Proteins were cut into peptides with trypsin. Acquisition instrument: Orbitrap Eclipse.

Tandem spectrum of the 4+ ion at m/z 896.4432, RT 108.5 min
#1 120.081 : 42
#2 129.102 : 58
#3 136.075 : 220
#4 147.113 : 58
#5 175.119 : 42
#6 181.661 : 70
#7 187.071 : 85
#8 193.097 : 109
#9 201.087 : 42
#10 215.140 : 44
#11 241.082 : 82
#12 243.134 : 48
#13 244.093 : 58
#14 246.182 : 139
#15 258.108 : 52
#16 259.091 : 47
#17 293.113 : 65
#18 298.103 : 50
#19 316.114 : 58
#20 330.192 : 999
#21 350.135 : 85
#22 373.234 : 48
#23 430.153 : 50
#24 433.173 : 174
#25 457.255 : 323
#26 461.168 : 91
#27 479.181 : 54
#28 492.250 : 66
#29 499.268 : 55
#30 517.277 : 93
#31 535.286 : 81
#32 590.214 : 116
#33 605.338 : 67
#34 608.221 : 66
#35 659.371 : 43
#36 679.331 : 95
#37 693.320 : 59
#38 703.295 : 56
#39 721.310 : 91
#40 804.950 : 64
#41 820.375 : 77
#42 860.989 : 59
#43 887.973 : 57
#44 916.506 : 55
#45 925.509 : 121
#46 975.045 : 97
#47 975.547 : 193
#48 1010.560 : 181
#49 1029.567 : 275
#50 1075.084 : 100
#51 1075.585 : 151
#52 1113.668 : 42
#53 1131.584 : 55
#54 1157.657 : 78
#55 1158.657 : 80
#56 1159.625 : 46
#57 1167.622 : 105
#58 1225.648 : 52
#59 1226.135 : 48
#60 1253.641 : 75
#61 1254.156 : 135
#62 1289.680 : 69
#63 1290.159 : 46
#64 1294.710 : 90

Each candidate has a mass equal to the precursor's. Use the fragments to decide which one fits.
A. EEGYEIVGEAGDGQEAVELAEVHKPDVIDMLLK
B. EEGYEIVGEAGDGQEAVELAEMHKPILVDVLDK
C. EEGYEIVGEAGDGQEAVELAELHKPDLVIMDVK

Answer: C (EEGYEIVGEAGDGQEAVELAELHKPDLVIMDVK).

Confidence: very high
Peaks accounted for: [(129.102, "y1-H2O"), (136.075, "imm. Y"), (147.113, "y1"), (187.071, "internal-EG"), (201.087, "internal-EA"), (215.140, "internal-EI-CO"), (241.082, "b2-H2O"), (243.134, "internal-EI"), (244.093, "internal-AGD"), (246.182, "y2"), (258.108, "internal-QE"), (259.091, "b2"), (293.113, "internal-YE"), (298.103, "b3-H2O"), (316.114, "b3"), (350.135, "internal-EGY"), (461.168, "b4-H2O"), (479.181, "b4"), (492.250, "y4"), (590.214, "b5-H2O"), (605.338, "y5"), (608.221, "b5"), (703.295, "b6-H2O"), (721.310, "b6"), (820.375, "b7"), (860.989, "y15++"), (916.506, "y16-H2O++"), (925.509, "y16++"), (975.045, "y17++"), (975.547, "y17++ 13C"), (1010.560, "y18++"), (1029.567, "y9"), (1075.084, "y19++"), (1075.585, "y19++ 13C"), (1157.657, "y10"), (1158.657, "y10 13C"), (1167.622, "y21++"), (1253.641, "y23++"), (1294.710, "y11")]